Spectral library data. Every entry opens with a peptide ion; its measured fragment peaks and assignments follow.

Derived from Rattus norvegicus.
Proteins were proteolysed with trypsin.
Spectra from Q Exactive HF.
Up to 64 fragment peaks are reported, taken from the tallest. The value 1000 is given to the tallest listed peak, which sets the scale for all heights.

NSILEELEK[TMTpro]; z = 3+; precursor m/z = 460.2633
'110.0713': 50
'115.0502': 28
'120.0808': 53
'136.0758': 20
'156.0769': 21
'157.0608': 49
'173.1284': 33 <int SI-CO>
'174.0874': 96 <a(2)>
'184.0718': 46 <b(2)-H2O>
'194.6477': 57
'197.1285': 52
'199.1806': 51 <int IL-CO>
'201.1234': 36 <int SI>
'202.0823': 155 <b(2)>
'215.1391': 134 <int LE-CO>
'225.1234': 22 <int LE-H2O>
'226.1637': 83 <y(1)++>
'227.1755': 47 <int IL>
'230.1703': 70
'233.1805': 22
'241.0821': 52 <int EE-H2O>
'243.1340': 189 <int LE>
'259.0925': 84 <int EE>
'269.1618': 41
'287.1715': 46 <a(3)>
'297.1559': 178 <b(3)-H2O>
'298.1399': 42 <b(3)-NH3>
'305.2146': 167 <cleaved tag>
'313.1146': 30
'315.1665': 336 <b(3)>
'348.2567': 23
'354.1662': 38 <int LEE-H2O>
'356.2181': 28 <int ILE>
'372.1767': 131 <int LEE>
'381.1773': 31
'388.2890': 69
'399.1875': 28
'418.2985': 29
'426.1989': 52
'428.2506': 88 <b(4)>
'440.2829': 50
'444.2092': 29
'450.3177': 41
'451.3201': 1000 <y(1)>
'468.2779': 42
'485.2607': 28 <int ILEE>
'486.2892': 22
'510.2195': 21
'512.2712': 24
'529.2980': 22 <a(5)>
'539.2824': 39 <b(5)-H2O>
'540.2636': 26 <b(5)-NH3>
'555.2407': 28
'557.2933': 51 <b(5)>
'562.3522': 421 <y(2)-H2O>
'573.2516': 20
'579.3589': 25
'580.3625': 680 <y(2)>
'641.3140': 24
'668.3257': 25 <b(6)-H2O>
'686.3366': 32 <b(6)>
'693.4469': 91 <y(3)>
'804.4794': 30 <y(4)-H2O>
'822.4899': 28 <y(4)>
Confidence in the match: high, 99%

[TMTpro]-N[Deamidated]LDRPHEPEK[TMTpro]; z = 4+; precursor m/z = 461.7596
'110.0712': 307 <Imm-H>
'120.0687': 31
'120.0807': 35
'181.0971': 49
'199.1077': 143 <int EP-CO>
'207.1240': 30 <int PH-CO>
'209.0920': 52 <int EP-H2O>
'227.1026': 85 <int EP>
'230.1702': 78
'235.1192': 36 <int PH>
'305.2145': 146 <cleaved tag>
'323.2250': 120
'388.2880': 92
'420.2415': 241 <b(1)>
'451.3200': 716 <y(1)>
'478.2523': 28
'533.3254': 28 <b(2)>
'562.3520': 196 <y(2)-H2O>
'580.3625': 528 <y(2)>
'588.3802': 26
'591.3361': 85
'619.3320': 63
'648.3529': 124 <b(3)>
'659.4050': 70 <y(3)-H2O>
'677.4155': 652 <y(3)>
'720.3788': 47
'748.3735': 59
'776.4590': 28 <a(4)>
'787.4274': 29 <b(4)-NH3>
'804.4534': 162 <b(4)>
'850.4321': 65
'853.4445': 33
'855.4498': 53
'878.4279': 83
'881.4392': 29
'882.4427': 31
'883.4458': 76
'901.5071': 203 <b(5)>
'979.4774': 91
'982.4881': 69
'984.4947': 46
'985.4958': 67
'993.5434': 32
'1007.4707': 98
'1010.5701': 744 <a(6)>
'1012.4870': 206
'1020.5403': 31
'1022.5772': 37
'1038.5651': 1000 <b(6)>
'1123.6184': 70
'1139.6128': 553 <a(7)>
'1150.5808': 29 <b(7)-NH3>
'1167.6077': 695 <b(7)>
'1218.6576': 34
'1228.7363': 31
'1264.6606': 92 <b(8)>
'1365.7073': 33 <a(9)>
'1393.7017': 74 <b(9)>
'1410.7194': 62
'1521.7972': 69
'1539.8112': 86
'1596.8378': 40
'1614.8541': 49
'1826.0031': 66
Confidence in the match: high, 99%

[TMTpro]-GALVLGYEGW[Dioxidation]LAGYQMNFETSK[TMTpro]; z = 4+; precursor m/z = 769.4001
'120.0808': 210 <Imm-F>
'136.0757': 725 <Imm-Y>
'146.0602': 42
'159.0917': 33 <Imm-W>
'174.0550': 112
'193.0972': 141 <int GY-CO>
'202.0498': 59
'221.0922': 77 <int GY>
'228.1343': 41
'230.1702': 54
'276.0989': 72 <int GW[Dioxidation]>
'292.1292': 79 <int YQ>
'293.1135': 58 <int YE>
'305.2146': 56 <cleaved tag>
'349.1507': 60 <int GYQ>
'350.1349': 58 <int GYE>
'387.1303': 61 <int EGW[Dioxidation]-H2O>
'388.2890': 54
'389.1817': 38 <int GW[Dioxidation]L>
'405.1406': 73 <int EGW[Dioxidation]>
'433.2729': 127 <b(2)>
'451.3201': 476 <y(1)>
'463.2187': 35 <int LGYE>
'518.3629': 42 <a(3)>
'538.3524': 438 <y(2)>
'546.3578': 521 <b(3)>
'580.3630': 141
'617.4305': 62 <a(4)>
'636.4051': 69
'639.4000': 562 <y(3)>
'644.4230': 35
'645.4258': 1000 <b(4)>
'693.4472': 121
'705.4274': 41
'724.4397': 44
'732.4222': 44
'750.4337': 126 <y(4)-H2O>
'758.5100': 545 <b(5)>
'764.3760': 49
'815.5312': 893 <b(6)>
'875.5280': 49
'886.5001': 53
'897.5015': 60 <y(5)-H2O>
'915.5112': 177 <y(5)>
'921.5782': 39
'950.5999': 61 <a(7)>
'978.5952': 265 <b(7)>
'1029.5547': 147 <y(6)>
'1107.6379': 169 <b(8)>
'1116.5724': 58
'1119.5601': 34
'1160.5936': 104 <y(7)>
'1164.6605': 62 <b(9)>
'1173.5939': 149
'1181.6860': 120
'1215.6980': 34
'1272.6613': 91
'1288.6514': 34 <y(8)>
'1331.7863': 54
'1382.7286': 120 <b(10)>
'1460.8300': 90
'1608.9008': 141
'1612.8721': 40
'1721.9863': 87
Confidence in the match: fairly high, 90%

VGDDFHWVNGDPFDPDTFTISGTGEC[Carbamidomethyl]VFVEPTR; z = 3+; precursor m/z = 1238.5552
'110.0713': 42 <Imm-H>
'120.0807': 68 <Imm-F>
'138.0551': 64
'175.1190': 69 <y(1)>
'185.0921': 36 <int DP-CO>
'204.0866': 61
'213.0871': 128 <int DP>
'217.1336': 41
'296.1243': 130 <int PDT-H2O>
'314.1352': 192 <int PDT>
'328.1143': 36 <int DPD>
'332.1608': 46
'356.1930': 39 <y(3)-NH3>
'360.1556': 250 <int DPF>
'373.2195': 367 <y(3)>
'411.1513': 35
'433.2083': 40
'443.1926': 33
'461.2040': 38 <int PDTF>
'502.2622': 215 <y(4)>
'526.2303': 40
'544.2412': 146
'548.3734': 47
'562.2509': 47 <int PDTFT>
'572.2411': 46
'601.3306': 96 <y(5)>
'643.2837': 87 <a(6)>
'646.2458': 32
'659.2685': 42
'671.2784': 237 <b(6)>
'709.3054': 45
'748.3992': 269 <y(6)>
'758.2877': 36
'829.3629': 123 <a(7)>
'847.4668': 101 <y(7)>
'857.3579': 359 <b(7)>
'903.3870': 44
'928.4307': 46 <a(8)>
'956.4265': 266 <b(8)>
'971.3997': 38
'1007.4990': 210 <y(8)>
'1070.4691': 128 <b(9)>
'1127.4937': 56 <b(10)>
'1136.5398': 85 <y(9)>
'1143.4471': 57
'1193.5620': 349 <y(10)>
'1215.5239': 37
'1225.4944': 94 <b(11)-NH3>
'1242.5183': 590 <b(11)>
'1294.6115': 176 <y(11)>
'1333.6218': 53 <y(12)-H2O>
'1351.6321': 529 <y(12)>
'1420.6533': 100 <y(13)-H2O>
'1438.6638': 1000 <y(13)>
'1486.6403': 103 <b(13)>
'1502.5977': 34
'1533.7327': 32 <y(14)-H2O>
'1551.7485': 264 <y(14)>
'1583.6410': 87
'1601.6658': 457 <b(14)>
'1652.7964': 216 <y(15)>
'1799.8632': 62 <y(16)>
'2112.9907': 42 <y(19)>
'2411.1702': 33
Confidence in the match: high, 99%

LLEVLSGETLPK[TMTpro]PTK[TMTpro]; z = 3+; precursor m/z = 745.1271
'110.0713': 91
'120.0808': 57
'136.0758': 94
'159.0917': 22
'175.1190': 28
'183.1129': 26 <int LS-H2O>
'199.1806': 165 <a(2)>
'201.1235': 44 <int LS>
'227.1756': 183 <b(2)>
'229.1183': 31 <int EV>
'230.1136': 33
'230.1703': 101
'233.1805': 29
'243.1341': 52 <int LE>
'305.2148': 86 <cleaved tag>
'313.1873': 20
'323.2253': 84
'342.2026': 58 <int LEV>
'356.2183': 184 <b(3)>
'357.1407': 23
'375.1516': 21 <int SGET>
'388.2894': 69
'418.2986': 29
'427.2917': 32 <a(4)>
'451.3202': 287 <y(1)>
'455.2869': 67 <b(4)>
'461.3048': 80
'470.2245': 24
'502.3676': 25 <int PK[TMTpro]-CO>
'517.3676': 24
'530.3625': 82 <int PK[TMTpro]>
'538.3525': 32
'550.3889': 36
'552.3683': 22 <y(2)>
'598.3886': 30
'616.4357': 26
'649.4214': 342 <y(3)>
'665.4154': 37
'726.3245': 33
'776.4470': 24
'793.4756': 29
'873.5365': 21
'874.5356': 22
'910.4469': 20
'930.5614': 23
'1017.5865': 24
'1022.6539': 269
'1081.7223': 47 <y(4)>
'1135.7377': 33
'1178.7764': 769 <y(5)>
'1237.7869': 20
'1291.8652': 115 <y(6)>
'1319.6230': 31
'1392.9091': 67 <y(7)>
'1422.8508': 29
'1466.6909': 23
'1509.8826': 70
'1521.9520': 31 <y(8)>
'1578.9724': 102 <y(9)>
'1622.9681': 23
'1647.9930': 19 <y(10)-H2O>
'1666.0079': 165 <y(10)>
'1779.0885': 91 <y(11)>
'2233.3550': 1000 <prec>
Confidence in the match: high, 99%

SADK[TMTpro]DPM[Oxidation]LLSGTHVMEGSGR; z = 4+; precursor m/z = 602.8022
'110.0712': 609 <Imm-H>
'153.1023': 120
'159.0764': 276 <b(2)>
'173.0556': 66
'175.1189': 72 <y(1)>
'181.0972': 131
'199.1805': 70
'230.1702': 122
'245.0954': 300 <int PM[Oxidation]>
'274.1035': 113 <b(3)>
'305.2144': 271 <cleaved tag>
'323.2250': 239
'358.1795': 133 <y(4)-H2O>
'376.1939': 235 <y(4)>
'376.2516': 177
'388.2880': 314
'419.2938': 198
'451.3199': 356
'489.3357': 447
'505.2366': 250 <y(5)>
'507.2732': 77
'538.3521': 433
'548.3367': 281 <int DK[TMTpro]>
'574.4246': 67
'619.3732': 70 <int ADK[TMTpro]>
'636.2770': 998 <y(6)>
'649.3843': 104
'663.3647': 450 <int DK[TMTpro]D>
'666.4109': 144
'670.3369': 501
'698.3537': 71
'706.4062': 146 <b(4)>
'734.4003': 84 <int ADK[TMTpro]D>
'735.3458': 653 <y(7)>
'769.4053': 293
'803.4220': 150 <b(5)-H2O>
'821.4323': 765 <b(5)>
'825.4279': 85
'826.4254': 118
'853.4239': 185
'872.4042': 411 <y(8)>
'941.4534': 259
'973.4509': 162 <y(9)>
'1030.4733': 336 <y(10)>
'1044.6508': 105
'1049.6660': 148
'1070.4958': 125
'1099.4930': 143 <y(11)-H2O>
'1117.5055': 1000 <y(11)>
'1140.5303': 67
'1140.7668': 124
'1204.7845': 383
'1212.5792': 79 <y(12)-H2O>
'1230.5898': 587 <y(12)>
'1277.8268': 217
'1343.6738': 529 <y(13)>
'1426.7100': 213 <y(14)-CH4SO>
'1490.7098': 137 <y(14)>
'1523.7648': 228 <y(15)-CH4SO>
'1587.7609': 318 <y(15)>
'1644.9344': 73
'1648.9427': 95
'1805.0693': 138
'2030.3439': 79
Confidence in the match: fairly high, 85%
Next best: SADK[TMTpro]DP[Oxidation]MLLSGTHVMEGSGR (very low, 15%)